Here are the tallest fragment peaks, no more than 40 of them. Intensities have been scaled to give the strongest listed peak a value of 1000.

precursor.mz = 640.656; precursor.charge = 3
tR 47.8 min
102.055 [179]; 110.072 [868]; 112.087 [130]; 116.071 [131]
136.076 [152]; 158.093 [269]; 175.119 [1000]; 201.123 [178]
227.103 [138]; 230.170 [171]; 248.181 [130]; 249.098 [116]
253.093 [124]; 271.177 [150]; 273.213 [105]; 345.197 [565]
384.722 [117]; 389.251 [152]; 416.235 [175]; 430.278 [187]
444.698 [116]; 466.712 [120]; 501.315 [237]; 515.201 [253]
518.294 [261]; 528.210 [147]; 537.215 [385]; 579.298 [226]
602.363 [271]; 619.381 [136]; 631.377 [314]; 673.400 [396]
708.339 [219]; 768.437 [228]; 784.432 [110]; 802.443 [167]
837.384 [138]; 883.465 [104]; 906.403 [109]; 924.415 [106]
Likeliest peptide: (tmt)-N(deam)AYEESLDHLETLR
Estimated confidence: 99%
Chemical formula: C80[13C]4H131N20[15N]O30
Theoretical neutral mass: 1918.9475 Da
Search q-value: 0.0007
Source protein: Myosin-8 (Myh8, P13542)
Protein positions: 1489-1502
Organism: Mus musculus
Stretches of unproven order: T12-L13
Assigned peaks:
ion	m/z
imm E	102.055
imm H	110.072
imm R-NH3	112.087
imm Y	136.076
y1-NH3	158.093
y1	175.119
internal-SL	201.123
whole tag	230.170
internal-DH	253.093
y2-NH3	271.177
b1	345.197
y6 2+	384.722
y3	389.251
b2	416.235
y4	518.294
b3	579.298
y5	631.377
b4	708.339
y6	768.437
b5	837.384
y7	883.465
b6-H2O	906.403
b6	924.415

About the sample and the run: The sample analysed here came from Mus musculus. Sample details: strain: C57BL/6 background; material: tibialis anterior muscle; health: mixed: healthy and Duchenne muscular dystrophy models; multiplexed genotypes: wild type, mdx, mdx52 (3 mice each); fraction: IEF fraction 15. The peptides result from digestion with trypsin. The measurements used Q Exactive as the mass spectrometer and HCD for fragmentation.